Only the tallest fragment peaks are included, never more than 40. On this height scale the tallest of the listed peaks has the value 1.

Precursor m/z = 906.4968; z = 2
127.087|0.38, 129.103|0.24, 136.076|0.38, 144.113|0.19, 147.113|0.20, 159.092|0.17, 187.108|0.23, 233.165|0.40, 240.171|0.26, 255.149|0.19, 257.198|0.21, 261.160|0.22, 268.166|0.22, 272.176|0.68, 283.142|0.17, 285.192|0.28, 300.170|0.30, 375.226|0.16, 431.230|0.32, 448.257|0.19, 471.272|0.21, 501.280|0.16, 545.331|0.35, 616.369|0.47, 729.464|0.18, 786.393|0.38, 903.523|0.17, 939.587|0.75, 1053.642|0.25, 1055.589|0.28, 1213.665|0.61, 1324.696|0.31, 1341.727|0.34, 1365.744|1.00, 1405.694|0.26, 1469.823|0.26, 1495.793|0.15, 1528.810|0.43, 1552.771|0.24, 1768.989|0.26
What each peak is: y(1)-H2O 129.103, y(1) 147.113, immonium W 159.092, internal IK[+43.0058]-CO 257.198, a(2) 272.176, internal IK[+43.0058] 285.192, b(2) 300.170, y(3) 375.226, b(3) 471.272, y(5) 545.331, y(6) 616.369, y(7) 729.464, y(9) 939.587, y(10) 1053.642, y(11) 1213.665, b(11) 1324.696, y(12) 1341.727, y(13)-NH3 1495.793
Peptide call: WIK[+43.0058]QC[+57.0215]NPLLAGLLDK
Est. probability: 90%
Elemental formula: C82H134N22O22S
Calculated monoisotopic mass: 1810.9764 Da
Mass error: +1.5 ppm
Bonds covered: 11 of 14
Residues the ladder does not order: W1-I2, P7-L8, L13-D14

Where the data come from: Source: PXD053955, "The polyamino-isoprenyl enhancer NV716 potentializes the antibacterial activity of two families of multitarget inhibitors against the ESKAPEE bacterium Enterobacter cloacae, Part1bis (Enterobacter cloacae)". Sample origin: Enterobacter cloacae. Sample conditions: strain: ATCC 23355; material: cell lysate; extract: streptavidin enrichment of click-labelled proteins. The sample was digested using trypsin. Analysis was carried out on Q Exactive Plus. Fragment m/z values are singly charged equivalents where a charge could be assigned, and as recorded otherwise.